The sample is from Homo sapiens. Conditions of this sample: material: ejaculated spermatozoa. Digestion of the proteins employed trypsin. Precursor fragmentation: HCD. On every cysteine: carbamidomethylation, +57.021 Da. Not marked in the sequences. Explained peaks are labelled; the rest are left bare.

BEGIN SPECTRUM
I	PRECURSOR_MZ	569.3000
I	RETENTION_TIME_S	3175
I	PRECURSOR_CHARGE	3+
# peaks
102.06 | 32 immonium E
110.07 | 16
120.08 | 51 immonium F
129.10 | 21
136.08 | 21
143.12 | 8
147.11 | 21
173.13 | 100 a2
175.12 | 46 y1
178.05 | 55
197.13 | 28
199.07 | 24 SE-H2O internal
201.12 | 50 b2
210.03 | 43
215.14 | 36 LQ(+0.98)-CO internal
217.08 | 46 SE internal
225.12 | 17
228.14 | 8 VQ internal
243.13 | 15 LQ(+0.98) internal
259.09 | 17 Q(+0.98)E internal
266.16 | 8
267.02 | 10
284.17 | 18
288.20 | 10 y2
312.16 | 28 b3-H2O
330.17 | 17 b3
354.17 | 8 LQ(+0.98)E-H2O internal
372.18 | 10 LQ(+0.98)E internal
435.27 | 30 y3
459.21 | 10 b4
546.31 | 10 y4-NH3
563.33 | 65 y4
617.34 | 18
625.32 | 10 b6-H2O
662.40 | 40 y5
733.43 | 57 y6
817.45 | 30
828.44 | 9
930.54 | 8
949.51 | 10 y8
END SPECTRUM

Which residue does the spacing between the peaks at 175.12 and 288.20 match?
The peaks are 113.08 apart, matching leucine or isoleucine (L/I) with residue mass 113.08.

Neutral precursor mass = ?
By the relation M = (m/z − 1.00728) × 3, M is 1704.878 Da.

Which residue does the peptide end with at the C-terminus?
R (arginine).

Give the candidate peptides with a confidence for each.
#1 SLQ(+0.98)ELANSEAVQFLR (highly likely, 90%)

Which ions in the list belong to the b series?
b2, b3 and b4.